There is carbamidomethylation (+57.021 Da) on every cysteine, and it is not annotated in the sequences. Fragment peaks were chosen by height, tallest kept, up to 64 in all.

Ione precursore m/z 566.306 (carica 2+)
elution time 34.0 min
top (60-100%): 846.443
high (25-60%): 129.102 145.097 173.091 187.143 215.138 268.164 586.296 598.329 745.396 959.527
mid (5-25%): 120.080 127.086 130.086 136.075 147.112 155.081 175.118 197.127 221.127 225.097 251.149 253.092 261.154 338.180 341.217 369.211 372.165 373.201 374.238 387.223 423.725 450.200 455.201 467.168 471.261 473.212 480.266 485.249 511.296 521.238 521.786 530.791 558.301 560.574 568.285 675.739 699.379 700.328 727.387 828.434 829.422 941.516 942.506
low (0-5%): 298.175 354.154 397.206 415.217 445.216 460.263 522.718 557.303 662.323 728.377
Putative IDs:
  ATLTFSHLNK 99%
Mods: none | Elemental formula: C51H82N14O15 | Monoisotopic mass: 1130.6084 Da | Bonds covered: 9 of 9 | Source protein: Myomesin-1 (Myom1, Q62234) | Organism: Mus musculus | Neutral mass: 1130.597 Da | Order not fixed by the main ion series: none
Annotation: imm. F 120.080; y1-H2O 129.102; y1-NH3 130.086; a2 145.097; y1 147.112; b2-H2O 155.081; b2 173.091; internal TL-CO 187.143; internal TL-H2O 197.127; internal TL 215.138; internal SH 225.097; internal HL 251.149; y2 261.154; b3-H2O 268.164; internal SHL 338.180; internal FSH-H2O 354.154; b4-H2O 369.211; internal FSH 372.165; y6++ 373.201; y3 374.238; b4 387.223; y7-NH3++ 415.217; y7++ 423.725; y8-H2O++ 471.261; internal TFSH 473.212; y8++ 480.266; internal FSHL 485.249; y4 511.296; y9-H2O++ 521.786; y9++ 530.791; parent-H2O++ 557.303; y5 598.329; y6-H2O 727.387; y6-NH3 728.377; y6 745.396; y7-H2O 828.434; y7-NH3 829.422; y7 846.443; y8-H2O 941.516; y8-NH3 942.506; y8 959.527

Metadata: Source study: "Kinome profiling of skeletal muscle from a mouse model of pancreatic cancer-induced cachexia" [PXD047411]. Organism(s): Mus musculus. Sample details: strain: C57BL/6J; material: quadriceps muscle; extract: multiplexed kinase inhibitor bead enrichment. Cleaved with trypsin. Fragmentation: HCD; instrument: Q Exactive HF.